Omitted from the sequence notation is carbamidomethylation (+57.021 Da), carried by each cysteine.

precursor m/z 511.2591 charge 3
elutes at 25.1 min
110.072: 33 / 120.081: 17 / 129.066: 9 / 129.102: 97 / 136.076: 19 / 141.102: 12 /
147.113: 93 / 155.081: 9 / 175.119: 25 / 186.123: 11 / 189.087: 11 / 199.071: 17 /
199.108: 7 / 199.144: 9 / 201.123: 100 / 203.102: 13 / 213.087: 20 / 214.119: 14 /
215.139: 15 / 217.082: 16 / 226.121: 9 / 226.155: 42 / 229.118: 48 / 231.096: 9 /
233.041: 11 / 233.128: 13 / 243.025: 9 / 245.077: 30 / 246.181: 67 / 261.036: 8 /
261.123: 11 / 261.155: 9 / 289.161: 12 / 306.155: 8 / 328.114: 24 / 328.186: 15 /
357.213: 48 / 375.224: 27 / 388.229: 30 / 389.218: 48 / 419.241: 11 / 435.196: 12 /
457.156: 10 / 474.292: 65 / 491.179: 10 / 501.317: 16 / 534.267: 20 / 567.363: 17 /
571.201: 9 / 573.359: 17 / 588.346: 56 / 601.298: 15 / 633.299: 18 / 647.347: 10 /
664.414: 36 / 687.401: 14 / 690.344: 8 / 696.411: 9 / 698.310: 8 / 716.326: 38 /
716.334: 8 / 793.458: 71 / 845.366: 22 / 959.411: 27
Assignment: KPYPDDENVVEVK (0.99)
Modifications: none; Chemical formula: C68H106N16O24; Precursor mass error: -0.7 ppm; Explained intensity: 46%; Taxon: Canis lupus
Matched peaks:
110.072: 33 ? / 120.081: 17 ? / 129.066: 9 ? / 129.102: 97 y1-H2O / 136.076: 19 imm. Y / 141.102: 12 ? /
147.113: 93 y1 / 155.081: 9 ? / 175.119: 25 ? / 186.123: 11 ? / 189.087: 11 ? / 199.071: 17 ? /
199.108: 7 ? / 199.144: 9 ? / 201.123: 100 ? / 203.102: 13 ? / 213.087: 20 ? / 214.119: 14 ? /
215.139: 15 ? / 217.082: 16 ? / 226.121: 9 ? / 226.155: 42 b2 / 229.118: 48 ? / 231.096: 9 ? /
233.041: 11 ? / 233.128: 13 ? / 243.025: 9 ? / 245.077: 30 ? / 246.181: 67 y2 / 261.036: 8 ? /
261.123: 11 ? / 261.155: 9 ? / 289.161: 12 ? / 306.155: 8 ? / 328.114: 24 internal-PDD / 328.186: 15 internal-VVE /
357.213: 48 y3-H2O / 375.224: 27 y3 / 388.229: 30 ? / 389.218: 48 b3 / 419.241: 11 ? / 435.196: 12 ? /
457.156: 10 internal-PDDE / 474.292: 65 y4 / 491.179: 10 internal-YPDD / 501.317: 16 ? / 534.267: 20 ? / 567.363: 17 ? /
571.201: 9 internal-PDDEN / 573.359: 17 y5 / 588.346: 56 ? / 601.298: 15 b5 / 633.299: 18 ? / 647.347: 10 ? /
664.414: 36 ? / 687.401: 14 y6 / 690.344: 8 ? / 696.411: 9 ? / 698.310: 8 b6-H2O / 716.326: 38 b6 /
716.334: 8 ? / 793.458: 71 ? / 845.366: 22 b7 / 959.411: 27 b8

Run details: Sample origin: Canis lupus familiaris. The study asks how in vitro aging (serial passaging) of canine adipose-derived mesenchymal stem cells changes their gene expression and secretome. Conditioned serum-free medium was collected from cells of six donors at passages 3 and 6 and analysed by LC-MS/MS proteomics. Recorded for this sample: strain: adipose-derived mesenchymal stem cells; material: secretome (conditioned culture medium); health: healthy donor; medium: serum-free DMEM low glucose, 48 h; extract: TCA/deoxycholate protein precipitation, trypsin digest. Cleaved with trypsin. MS/MS acquired on Q Exactive Plus.